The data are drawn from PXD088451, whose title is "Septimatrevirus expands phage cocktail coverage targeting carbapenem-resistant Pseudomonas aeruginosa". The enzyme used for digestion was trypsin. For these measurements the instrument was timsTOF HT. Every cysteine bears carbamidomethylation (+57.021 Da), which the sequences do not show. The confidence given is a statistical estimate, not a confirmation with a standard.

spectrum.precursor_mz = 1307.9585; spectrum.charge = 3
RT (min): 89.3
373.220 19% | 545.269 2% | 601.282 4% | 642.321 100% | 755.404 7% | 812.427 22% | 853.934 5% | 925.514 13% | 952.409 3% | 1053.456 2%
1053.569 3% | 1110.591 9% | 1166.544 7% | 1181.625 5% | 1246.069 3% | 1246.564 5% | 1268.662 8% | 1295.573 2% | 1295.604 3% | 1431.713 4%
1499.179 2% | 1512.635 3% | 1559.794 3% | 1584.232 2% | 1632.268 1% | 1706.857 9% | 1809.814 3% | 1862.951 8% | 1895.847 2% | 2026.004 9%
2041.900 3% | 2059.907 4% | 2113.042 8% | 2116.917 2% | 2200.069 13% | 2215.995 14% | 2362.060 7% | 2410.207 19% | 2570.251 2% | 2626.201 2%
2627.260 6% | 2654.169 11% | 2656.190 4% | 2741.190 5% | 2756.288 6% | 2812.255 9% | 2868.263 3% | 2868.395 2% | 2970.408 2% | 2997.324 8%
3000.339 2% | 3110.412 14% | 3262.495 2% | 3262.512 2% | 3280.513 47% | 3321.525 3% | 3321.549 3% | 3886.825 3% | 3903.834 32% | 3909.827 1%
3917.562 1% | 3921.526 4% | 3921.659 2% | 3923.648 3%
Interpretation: KIDEN(+0.98)GYMTIEGCPISSYGVFQYSAGQLGLPGDPTR
Posterior probability: 95%
Next best: nothing close
Modifications: deamidation on N5
Formula: C172H261N43O58S2
Precursor mass error: +7.6 ppm
Share of listed intensity explained: 85%
Backbone bonds with an ion: 25 of 35
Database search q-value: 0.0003
From protein: Virion protein (A0A6M4B745)
Residues: 7-42
Fragment assignments:
373.220 19% (y3) | 545.269 2% (y5) | 601.282 4% (b5) | 642.321 100% (y6) | 755.404 7% (y7) | 812.427 22% (y8) | 853.934 5% (y16(2+)) | 925.514 13% (y9) | 952.409 3% (b8) | 1053.456 2% (b9)
1053.569 3% (y10) | 1110.591 9% (y11) | 1166.544 7% (b10) | 1181.625 5% (y12) | 1246.069 3% (b22(2+)) | 1246.564 5% (b22(2+) 13C) | 1268.662 8% (y13) | 1295.573 2% (b11) | 1295.604 3% (?) | 1431.713 4% (y14)
1499.179 2% (b27(2+)) | 1512.635 3% (b13) | 1559.794 3% (y15) | 1584.232 2% (b29(2+)) | 1632.268 1% (b30-17(2+)) | 1706.857 9% (y16) | 1809.814 3% (b16) | 1862.951 8% (y18) | 1895.847 2% (?) | 2026.004 9% (y19)
2041.900 3% (b18-18) | 2059.907 4% (b18) | 2113.042 8% (y20) | 2116.917 2% (b19) | 2200.069 13% (y21) | 2215.995 14% (b20) | 2362.060 7% (?) | 2410.207 19% (y23) | 2570.251 2% (y24) | 2626.201 2% (a23)
2627.260 6% (y25) | 2654.169 11% (b23) | 2656.190 4% (?) | 2741.190 5% (b24) | 2756.288 6% (y26) | 2812.255 9% (b25) | 2868.263 3% (?) | 2868.395 2% (?) | 2970.408 2% (y28) | 2997.324 8% (b27)
3000.339 2% (?) | 3110.412 14% (b28) | 3262.495 2% (?) | 3262.512 2% (b30-18) | 3280.513 47% (b30) | 3321.525 3% (?) | 3321.549 3% (y31) | 3886.825 3% (?) | 3903.834 32% (?) | 3909.827 1% (?)
3917.562 1% (?) | 3921.526 4% (?) | 3921.659 2% (?) | 3923.648 3% (?)